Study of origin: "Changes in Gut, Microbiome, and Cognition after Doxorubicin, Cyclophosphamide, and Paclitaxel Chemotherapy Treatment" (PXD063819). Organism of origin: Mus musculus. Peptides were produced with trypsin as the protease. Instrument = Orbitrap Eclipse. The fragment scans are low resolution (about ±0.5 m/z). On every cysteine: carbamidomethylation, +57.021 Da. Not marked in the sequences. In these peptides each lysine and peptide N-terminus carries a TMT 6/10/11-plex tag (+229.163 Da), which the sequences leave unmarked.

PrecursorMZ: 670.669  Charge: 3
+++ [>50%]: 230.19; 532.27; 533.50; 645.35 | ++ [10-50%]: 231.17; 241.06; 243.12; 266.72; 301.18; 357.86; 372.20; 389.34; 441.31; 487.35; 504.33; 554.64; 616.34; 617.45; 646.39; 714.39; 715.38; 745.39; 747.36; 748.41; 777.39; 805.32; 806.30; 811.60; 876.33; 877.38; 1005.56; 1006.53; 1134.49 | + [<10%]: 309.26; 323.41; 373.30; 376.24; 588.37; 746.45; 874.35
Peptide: AACICAEEEKEEL
Reliability: 99%
Molecular formula: C78[13C]8H142N18[15N]2O30S2
Theoretical neutral mass: 2008.9851 Da
Bond coverage: 7 of 12
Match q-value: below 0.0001
From protein: Group XIIB secretory phospholipase A2-like protein (Pla2g12b, Q99P27)
Protein positions: 183-195
Measured neutral mass: 2008.985 Da
Stretches of unproven order: A6-E7, K10-L13
Ions assigned:
y2-H2O+ 243.12
b3++ 266.72
b1+ 301.18
b2+ 372.20
b2+ isotope 373.30
a3+ 504.33
b3+ 532.27
b4+ 645.35
b4+ isotope 646.39
y4+ 747.36
y4+ isotope 748.41
a5+ 777.39
b5+ 805.32
b5+ isotope 806.30
b6+ or y5+ 876.33
y6+ 1005.56
y6+ isotope 1006.53
y7+ or b8+ 1134.49